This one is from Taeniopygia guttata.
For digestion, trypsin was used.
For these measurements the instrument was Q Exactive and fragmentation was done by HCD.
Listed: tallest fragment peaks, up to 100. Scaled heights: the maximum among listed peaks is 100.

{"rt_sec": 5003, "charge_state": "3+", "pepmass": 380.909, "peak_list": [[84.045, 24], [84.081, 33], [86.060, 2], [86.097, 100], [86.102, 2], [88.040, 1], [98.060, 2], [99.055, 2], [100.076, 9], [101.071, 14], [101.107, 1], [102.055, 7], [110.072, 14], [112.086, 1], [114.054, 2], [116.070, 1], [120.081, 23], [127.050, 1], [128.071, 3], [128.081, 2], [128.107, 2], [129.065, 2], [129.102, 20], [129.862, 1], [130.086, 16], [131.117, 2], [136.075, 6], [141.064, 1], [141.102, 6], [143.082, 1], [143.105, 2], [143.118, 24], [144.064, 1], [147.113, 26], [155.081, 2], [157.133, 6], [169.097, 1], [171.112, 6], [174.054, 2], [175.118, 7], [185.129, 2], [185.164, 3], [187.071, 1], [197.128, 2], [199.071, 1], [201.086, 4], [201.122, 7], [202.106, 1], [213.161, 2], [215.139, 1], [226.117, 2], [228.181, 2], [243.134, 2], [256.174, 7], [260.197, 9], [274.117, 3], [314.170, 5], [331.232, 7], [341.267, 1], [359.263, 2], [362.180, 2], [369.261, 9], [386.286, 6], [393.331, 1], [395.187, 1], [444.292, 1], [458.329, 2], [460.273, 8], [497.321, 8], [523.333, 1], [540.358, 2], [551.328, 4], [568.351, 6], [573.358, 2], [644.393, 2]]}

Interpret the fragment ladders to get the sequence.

Given a precursor m/z of 380.909 and a charge of 3+, the neutral mass equals 1139.705 Da.

y ladder (C-terminus first), start = water + proton (19.018):
y1 147.113: +128.095 = K
y2 260.197: +113.084 = L/I
y3 331.232: +71.035 = A
y4 460.273: +129.041 = E
y5 573.358: +113.085 = L/I
y6 644.393: +71.035 = A
Remainder from the last y ion to MH+: 496.32 = a gap, not read here

The b series is read from the N-terminus and starts from a proton (1.007):
b2 256.174: +255.167 = a gap that may be R + V (this step gives no order)
b3 369.261: +113.087 = L/I
b4 497.321: +128.060 = Q
b5 568.351: +71.030 = A

These steps get as far as (255.167 Da)LQALEALK, leaving the gaps open. Mass does not tell L from I, so L stands for either.

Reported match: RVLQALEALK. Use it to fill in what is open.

255.167 Da is RV, whose residues add up to 255.170.
Peptide mass: 1139.703 Da (calculated).

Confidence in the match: very strong, 99%
Ions assigned: immonium E-H2O at 84.045 | immonium K-NH3 at 84.081 | immonium L/I at 86.097 | immonium Q at 101.071 | immonium K at 101.107 | immonium E at 102.055 | immonium R-NH3 at 112.086 | b2-NH3^2 at 120.081 | y1-H2O at 129.102 | y1-NH3 at 130.086 | y1 at 147.113 | int AL-CO at 157.133 | int AL at 185.129 | int VL-CO at 185.164 | int EA at 201.086 | int VL at 213.161 | int LE-CO at 215.139 | a2 at 228.181 | int LE at 243.134 | b2 at 256.174 | y2 at 260.197 | int ALE at 314.170 | y3 at 331.232 | a3 at 341.267 | b3 at 369.261 | y4 at 460.273 | b4 at 497.321 | a5 at 540.358 | b5-NH3 at 551.328 | b5 at 568.351 | y5 at 573.358 | y6 at 644.393